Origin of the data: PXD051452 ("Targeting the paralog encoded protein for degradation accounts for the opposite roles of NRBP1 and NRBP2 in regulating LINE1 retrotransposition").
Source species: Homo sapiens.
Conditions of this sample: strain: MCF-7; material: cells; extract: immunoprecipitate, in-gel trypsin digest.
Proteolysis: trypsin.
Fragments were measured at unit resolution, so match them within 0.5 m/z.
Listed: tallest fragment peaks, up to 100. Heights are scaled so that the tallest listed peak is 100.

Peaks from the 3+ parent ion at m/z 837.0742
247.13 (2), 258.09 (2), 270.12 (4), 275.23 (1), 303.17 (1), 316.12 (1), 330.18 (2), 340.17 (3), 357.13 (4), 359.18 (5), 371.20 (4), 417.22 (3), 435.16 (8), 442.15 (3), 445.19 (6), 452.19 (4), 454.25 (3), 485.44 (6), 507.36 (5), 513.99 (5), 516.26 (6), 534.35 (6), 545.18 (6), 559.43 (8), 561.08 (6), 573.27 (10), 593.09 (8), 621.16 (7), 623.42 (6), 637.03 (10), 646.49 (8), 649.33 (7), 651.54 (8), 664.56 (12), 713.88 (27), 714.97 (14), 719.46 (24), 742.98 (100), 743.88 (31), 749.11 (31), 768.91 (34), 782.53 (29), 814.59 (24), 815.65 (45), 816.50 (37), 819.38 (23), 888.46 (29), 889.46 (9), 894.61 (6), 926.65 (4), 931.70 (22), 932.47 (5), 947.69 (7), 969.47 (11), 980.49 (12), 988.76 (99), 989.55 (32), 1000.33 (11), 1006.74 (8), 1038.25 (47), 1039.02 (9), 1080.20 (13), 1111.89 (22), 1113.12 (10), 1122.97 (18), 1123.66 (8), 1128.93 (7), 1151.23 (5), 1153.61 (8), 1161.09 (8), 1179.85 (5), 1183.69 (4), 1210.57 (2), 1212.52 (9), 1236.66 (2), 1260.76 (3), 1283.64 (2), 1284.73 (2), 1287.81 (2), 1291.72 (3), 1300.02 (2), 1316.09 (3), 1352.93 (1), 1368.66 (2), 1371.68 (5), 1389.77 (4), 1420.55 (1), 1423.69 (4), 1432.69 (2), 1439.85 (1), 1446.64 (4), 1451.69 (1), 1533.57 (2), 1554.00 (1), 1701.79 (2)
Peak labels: y4 (545.18); y10^2 (649.33); y13^2 (814.59); y15^2 (931.70); y16^2 (988.76); y17^2 (1038.25); y19^2 (1161.09); b4 (435.16); b5 (534.35); b9 (969.47); b11 (1212.52); b16^2 (926.65); b5-18 (516.26); y18^2 or b19^2 (1111.89)
Proposed sequence: TSVM[Oxidation]VNSFSQDLLM[Oxidation]EHIQEIR, 0.99
PTMs: oxidation on M4 and oxidation on M14; Monoisotopic mass: 2508.1989 Da; Error: +0.8 ppm; Share of listed intensity explained: 26%; Cleavages seen: 9 of 20; Source protein: CDK5 regulatory subunit-associated protein 2 (CDK5RAP2, Q96SN8); Stretches of unproven order: T1-S2, V3-M4, S7-F8, Q10-D11, L12-H16, Q18-R21